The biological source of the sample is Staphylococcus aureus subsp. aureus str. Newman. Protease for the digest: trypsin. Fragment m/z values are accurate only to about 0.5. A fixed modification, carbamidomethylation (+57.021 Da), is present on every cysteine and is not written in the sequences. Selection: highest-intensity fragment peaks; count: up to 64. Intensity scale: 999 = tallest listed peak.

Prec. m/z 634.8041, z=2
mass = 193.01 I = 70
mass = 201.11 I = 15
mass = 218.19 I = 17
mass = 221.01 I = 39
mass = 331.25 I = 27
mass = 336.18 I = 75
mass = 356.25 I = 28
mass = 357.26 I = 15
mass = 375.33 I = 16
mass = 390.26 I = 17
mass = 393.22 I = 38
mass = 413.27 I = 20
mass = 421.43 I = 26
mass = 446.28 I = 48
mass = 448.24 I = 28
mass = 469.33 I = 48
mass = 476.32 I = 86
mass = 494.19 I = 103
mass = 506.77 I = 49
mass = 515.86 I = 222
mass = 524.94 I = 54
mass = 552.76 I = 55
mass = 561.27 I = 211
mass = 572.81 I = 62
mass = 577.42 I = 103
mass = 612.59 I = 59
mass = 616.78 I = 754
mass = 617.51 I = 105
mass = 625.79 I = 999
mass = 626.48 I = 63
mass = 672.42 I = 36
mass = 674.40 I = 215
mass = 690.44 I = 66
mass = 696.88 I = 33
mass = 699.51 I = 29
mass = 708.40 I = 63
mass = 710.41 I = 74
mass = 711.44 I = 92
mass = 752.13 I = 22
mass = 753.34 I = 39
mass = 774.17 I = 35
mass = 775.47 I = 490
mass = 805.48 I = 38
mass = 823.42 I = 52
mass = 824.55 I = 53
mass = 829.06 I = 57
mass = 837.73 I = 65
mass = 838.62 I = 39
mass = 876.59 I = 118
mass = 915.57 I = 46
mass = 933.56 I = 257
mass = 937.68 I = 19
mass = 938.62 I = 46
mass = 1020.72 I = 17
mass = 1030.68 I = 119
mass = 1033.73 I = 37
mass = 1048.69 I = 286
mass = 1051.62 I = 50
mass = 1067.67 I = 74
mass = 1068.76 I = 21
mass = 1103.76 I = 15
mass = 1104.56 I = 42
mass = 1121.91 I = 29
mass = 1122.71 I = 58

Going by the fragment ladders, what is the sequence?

Neutral precursor mass: 1267.594 Da, from m/z 634.8041 at charge 2+.

We read the y series from the C-terminus, starting from water plus a proton (19.018):
y2 218.19: +199.17 = a gap that fits A + K/Q (order open)
y3 331.25: +113.06 = L/I
y4 446.28: +115.03 = D
y5 561.27: +114.99 = D
y6 674.40: +113.13 = L/I
y7 775.47: +101.07 = T
y8 876.59: +101.12 = T
y9 933.56: +56.97 = G
y10 1048.69: +115.13 = D
From: last y ion; to: whole peptide (MH+); difference: 219.91 = a gap that fits G + Y (order open)

Reading the b ions from the N-terminus, with a proton (1.007) as the start:
b2 221.01: +220.00 = a gap that fits G + Y (order open)
b3 336.18: +115.17 = D
b4 393.22: +57.04 = G
b5 494.19: +100.97 = T
b7 708.40: +214.21 = a gap that fits D + V, or L/I + T (order open)
b8 823.42: +115.02 = D
b10 1051.62: +228.20 = a gap that fits D + L/I, or E + V, or M + P, or N + N (order open)
The last b ion falls 198.97 short of MH+ minus water, which corresponds to a gap that fits A + K/Q (order open)

That gives <220.00>DGTTLDDL<199.17>; these steps do not settle the rest. Each L may be isoleucine.

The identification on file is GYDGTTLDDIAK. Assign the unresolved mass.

- GY: calculated 220.085, observed 220.00
- AK: calculated 199.132, observed 199.17
Whole peptide: calculated 1267.593 Da, measured 1267.594.

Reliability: 0.99
Labelled peaks: {"y2": 218.19, "b2": 221.01, "y3": 331.25, "b3": 336.18, "b4": 393.22, "y4": 446.28, "b5-H2O": 476.32, "b5": 494.19, "y10-H2O²⁺": 515.86, "y10²⁺": 524.94, "y5": 561.27, "b6-H2O": 577.42, "precursor-H2O²⁺": 625.79, "y6": 674.40, "b7-H2O": 690.44, "b7": 708.40, "y7": 775.47, "b8-H2O": 805.48, "b8": 823.42, "y8": 876.59, "y9-H2O": 915.57, "y9": 933.56, "y10": 1048.69, "b10": 1051.62, "b11-H2O": 1104.56}